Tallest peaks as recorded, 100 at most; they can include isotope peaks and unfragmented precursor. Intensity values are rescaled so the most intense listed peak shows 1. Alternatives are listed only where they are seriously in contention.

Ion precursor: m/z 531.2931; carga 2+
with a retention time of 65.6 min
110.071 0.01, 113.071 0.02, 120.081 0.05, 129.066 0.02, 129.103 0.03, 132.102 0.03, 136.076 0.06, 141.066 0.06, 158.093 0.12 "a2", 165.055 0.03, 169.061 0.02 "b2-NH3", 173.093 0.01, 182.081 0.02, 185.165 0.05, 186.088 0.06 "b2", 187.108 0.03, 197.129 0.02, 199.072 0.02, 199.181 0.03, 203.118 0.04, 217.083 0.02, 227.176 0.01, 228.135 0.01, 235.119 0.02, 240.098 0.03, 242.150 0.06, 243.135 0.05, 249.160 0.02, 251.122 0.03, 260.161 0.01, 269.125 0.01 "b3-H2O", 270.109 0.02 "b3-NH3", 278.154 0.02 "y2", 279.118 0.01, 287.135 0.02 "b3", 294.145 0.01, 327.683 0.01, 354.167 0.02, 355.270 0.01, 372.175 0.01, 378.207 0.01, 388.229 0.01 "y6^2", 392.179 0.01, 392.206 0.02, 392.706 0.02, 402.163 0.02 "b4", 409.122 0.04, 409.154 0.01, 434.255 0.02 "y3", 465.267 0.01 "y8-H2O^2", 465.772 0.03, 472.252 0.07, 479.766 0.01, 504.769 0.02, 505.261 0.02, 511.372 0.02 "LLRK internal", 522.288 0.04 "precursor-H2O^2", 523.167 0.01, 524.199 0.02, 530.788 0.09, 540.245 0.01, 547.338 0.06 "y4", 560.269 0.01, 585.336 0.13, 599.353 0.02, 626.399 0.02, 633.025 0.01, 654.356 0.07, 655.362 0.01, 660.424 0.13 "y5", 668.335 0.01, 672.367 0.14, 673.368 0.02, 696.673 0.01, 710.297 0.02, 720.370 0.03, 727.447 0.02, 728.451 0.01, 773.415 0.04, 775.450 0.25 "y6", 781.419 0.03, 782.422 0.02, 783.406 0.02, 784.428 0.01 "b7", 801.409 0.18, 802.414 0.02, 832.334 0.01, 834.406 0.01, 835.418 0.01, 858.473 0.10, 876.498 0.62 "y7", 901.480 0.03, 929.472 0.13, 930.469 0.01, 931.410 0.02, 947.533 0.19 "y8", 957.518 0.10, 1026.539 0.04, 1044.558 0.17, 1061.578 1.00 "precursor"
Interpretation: NATDLLRKM
Estimated confidence: near certain
Lower-ranked matches: none
Calculated mass: 1060.5699 Da | Share of listed intensity explained: 49% | Bond coverage: 7 of 8 | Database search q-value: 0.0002 | Species: Homo sapiens | Measured neutral mass: 1060.572 Da

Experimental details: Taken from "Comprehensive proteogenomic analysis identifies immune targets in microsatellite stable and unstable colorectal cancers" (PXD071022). The sample analysed here came from Homo sapiens. Protease digestion: not performed. For these measurements the instrument was Orbitrap Ascend.